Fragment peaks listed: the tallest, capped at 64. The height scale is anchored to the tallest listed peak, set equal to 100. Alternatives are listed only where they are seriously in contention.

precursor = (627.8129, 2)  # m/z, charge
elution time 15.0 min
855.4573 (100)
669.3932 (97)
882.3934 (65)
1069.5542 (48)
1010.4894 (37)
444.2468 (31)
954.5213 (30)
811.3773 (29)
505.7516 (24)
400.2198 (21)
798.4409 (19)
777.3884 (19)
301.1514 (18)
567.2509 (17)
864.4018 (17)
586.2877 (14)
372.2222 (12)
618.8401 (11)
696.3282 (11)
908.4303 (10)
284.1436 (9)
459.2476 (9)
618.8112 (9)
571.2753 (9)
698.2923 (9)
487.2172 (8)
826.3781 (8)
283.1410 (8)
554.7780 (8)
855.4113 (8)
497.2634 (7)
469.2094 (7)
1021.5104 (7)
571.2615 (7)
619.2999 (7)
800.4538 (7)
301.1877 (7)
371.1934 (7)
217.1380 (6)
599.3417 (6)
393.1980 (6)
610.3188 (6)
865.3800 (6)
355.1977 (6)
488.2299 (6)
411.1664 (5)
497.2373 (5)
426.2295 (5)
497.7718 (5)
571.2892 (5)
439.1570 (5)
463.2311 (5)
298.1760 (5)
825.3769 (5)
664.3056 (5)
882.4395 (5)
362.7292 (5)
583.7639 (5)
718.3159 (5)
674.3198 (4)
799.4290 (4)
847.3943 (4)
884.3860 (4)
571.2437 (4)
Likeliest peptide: LMKGEDHPLSQ
Assignment confidence: toss-up
Competing matches: LMKGEDHPISQ [toss-up]
Annotation, taking the likeliest candidate:
m/z 217.1380: a2
m/z 298.1760: internal PLS
m/z 426.2295: y4-H2O
m/z 439.1570: internal GEDH
m/z 444.2468: y4
m/z 463.2311: internal DHPL
m/z 497.2373: y9-NH3^2+
m/z 505.7516: y9^2+
m/z 554.7780: b10^2+
m/z 571.2753: y10^2+
m/z 618.8112: precursor-H2O^2+
m/z 619.2999: precursor-NH3^2+
m/z 674.3198: b6
m/z 696.3282: y6
m/z 811.3773: b7
m/z 825.3769: y7
m/z 865.3800: y8-NH3
m/z 882.3934: y8
m/z 908.4303: b8
m/z 1010.4894: y9
m/z 1021.5104: b9

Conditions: Taxon: Adineta vaga. Sample conditions: material: whole animal soluble protein extract. The protein sample was treated with trypsin for digestion. The instrument used was timsTOF Pro.